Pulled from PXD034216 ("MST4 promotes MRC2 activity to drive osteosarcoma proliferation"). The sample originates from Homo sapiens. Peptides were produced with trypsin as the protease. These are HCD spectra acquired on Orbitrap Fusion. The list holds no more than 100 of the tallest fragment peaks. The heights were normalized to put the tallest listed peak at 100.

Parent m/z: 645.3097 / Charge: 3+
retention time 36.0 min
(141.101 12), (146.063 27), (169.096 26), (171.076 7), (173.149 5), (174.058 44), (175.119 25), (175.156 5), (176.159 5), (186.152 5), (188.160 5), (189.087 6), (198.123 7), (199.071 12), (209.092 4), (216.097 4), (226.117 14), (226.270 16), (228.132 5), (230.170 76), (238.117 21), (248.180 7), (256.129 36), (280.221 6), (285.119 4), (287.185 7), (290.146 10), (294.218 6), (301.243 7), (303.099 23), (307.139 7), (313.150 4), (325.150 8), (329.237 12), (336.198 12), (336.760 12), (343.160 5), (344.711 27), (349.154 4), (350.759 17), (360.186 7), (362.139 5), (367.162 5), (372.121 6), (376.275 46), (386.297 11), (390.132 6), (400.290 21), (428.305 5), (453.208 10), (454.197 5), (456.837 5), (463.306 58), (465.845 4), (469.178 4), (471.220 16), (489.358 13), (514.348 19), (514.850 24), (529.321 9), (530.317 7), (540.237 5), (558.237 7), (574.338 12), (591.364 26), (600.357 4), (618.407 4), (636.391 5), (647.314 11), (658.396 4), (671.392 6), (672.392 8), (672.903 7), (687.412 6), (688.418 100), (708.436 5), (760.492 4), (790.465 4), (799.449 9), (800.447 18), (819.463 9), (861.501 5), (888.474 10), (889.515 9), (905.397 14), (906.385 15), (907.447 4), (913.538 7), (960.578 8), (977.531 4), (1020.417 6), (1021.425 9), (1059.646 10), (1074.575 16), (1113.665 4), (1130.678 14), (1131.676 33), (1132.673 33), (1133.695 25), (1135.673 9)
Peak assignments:
mz,ion
376.275,y1 +K[TMT6plex]
463.306,y2 +S
591.364,y3 +Q
688.418,y4 +P
344.711,y4^2+
819.463,y5 +M
977.531,y7 +AS
1074.575,y8 +P
174.058,b1 +[Acetyl]-M
303.099,b2 +E
390.132,b3 +S
574.338,y3-NH3
671.392,y4-NH3
336.198,y4-NH3^2+
888.474,y6-H2O
372.121,b3-H2O
469.178,b4-H2O
146.063,a1
362.139,a3
238.117,internal SPA-H2O
256.129,internal SPA
313.150,internal SQP
343.160,internal SPAS
471.220,internal PASSQ
230.170,whole tag
Putative peptide: [Acetyl]-MESPASSQPASMPQSK[TMT6plex]
P(correct): 99%
Alternative assignments: none
Elemental formula: C77[13C]4H133N20[15N]O29S2
Calculated mass: 1932.9124 Da
Precursor mass error: -2.7 ppm
Matched intensity: 45%
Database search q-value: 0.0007
Taxon: Homo sapiens
Neutral mass: 1932.907 Da
Order not fixed by the main ion series: P4-Q8, A10-S11